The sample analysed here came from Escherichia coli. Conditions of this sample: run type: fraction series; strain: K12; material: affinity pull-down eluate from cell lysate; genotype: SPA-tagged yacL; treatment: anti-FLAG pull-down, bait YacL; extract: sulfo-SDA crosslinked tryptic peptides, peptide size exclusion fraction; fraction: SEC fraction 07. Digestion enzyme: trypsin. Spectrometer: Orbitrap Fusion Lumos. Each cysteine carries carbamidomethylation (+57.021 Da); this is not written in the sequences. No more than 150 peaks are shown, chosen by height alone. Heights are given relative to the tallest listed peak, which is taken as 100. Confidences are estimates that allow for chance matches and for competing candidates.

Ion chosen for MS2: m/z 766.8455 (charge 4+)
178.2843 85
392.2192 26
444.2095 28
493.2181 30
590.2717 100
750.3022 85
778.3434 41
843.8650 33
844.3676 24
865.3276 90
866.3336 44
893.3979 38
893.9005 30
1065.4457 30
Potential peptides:
  AEKDPEEGGM(+15.99)RPNQMVLTSIDCPTCGR - 85%
  none of these - 15%
Elemental formula: C122H202N38O46S4
Calculated monoisotopic mass: 3063.3518 Da
Precursor error: +0.3 ppm
Matched intensity: 84%
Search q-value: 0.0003
Protein: DNA topoisomerase 1 (topA, P06612)
Measured neutral mass: 3063.353 Da
Order not fixed by the main ion series: A1-D4, P5-Q14, L17-T18, S19-I20, T24-R27
Assignments: b(4) at 444.21; y(4) at 493.22; y(5) at 590.27; y(6) at 750.30; b(14)²⁺ at 778.34; b(15)²⁺ at 843.87; b(15)²⁺ iso1 at 844.37; y(7) at 865.33; y(7) iso1 at 866.33; b(16)²⁺ at 893.40; b(16)²⁺ iso1 at 893.90; y(9) at 1065.45